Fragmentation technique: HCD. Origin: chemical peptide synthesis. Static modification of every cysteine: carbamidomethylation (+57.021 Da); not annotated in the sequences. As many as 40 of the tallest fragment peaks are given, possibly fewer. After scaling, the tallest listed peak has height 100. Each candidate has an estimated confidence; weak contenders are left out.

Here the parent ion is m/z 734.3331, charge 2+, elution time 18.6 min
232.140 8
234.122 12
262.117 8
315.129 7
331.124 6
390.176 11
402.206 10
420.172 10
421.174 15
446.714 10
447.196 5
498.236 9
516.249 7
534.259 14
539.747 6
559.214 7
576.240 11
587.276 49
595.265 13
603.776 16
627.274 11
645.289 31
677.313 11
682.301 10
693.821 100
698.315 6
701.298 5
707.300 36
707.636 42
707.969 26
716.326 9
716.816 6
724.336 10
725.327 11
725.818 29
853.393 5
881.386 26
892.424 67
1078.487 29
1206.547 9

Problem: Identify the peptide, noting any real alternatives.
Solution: NFQGEPAHPEEGR
Probability correct: 0.99

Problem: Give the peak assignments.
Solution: 232.140: y2, 234.122: a2, 262.117: b2, 315.129: internal-QGE, 390.176: b3, 446.714: y8++, 447.196: b4, 539.747: y10++, 559.214: b5-NH3, 576.240: b5, 587.276: y5, 595.265: y11-NH3++, 603.776: y11++, 677.313: y12++, 724.336: y6, 725.327: parent-H2O++, 725.818: parent-NH3++, 853.393: a8, 881.386: b8, 892.424: y8, 1078.487: y10, 1206.547: y11

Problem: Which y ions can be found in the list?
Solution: y2, y5, y6, y8, y10, y11 and y12.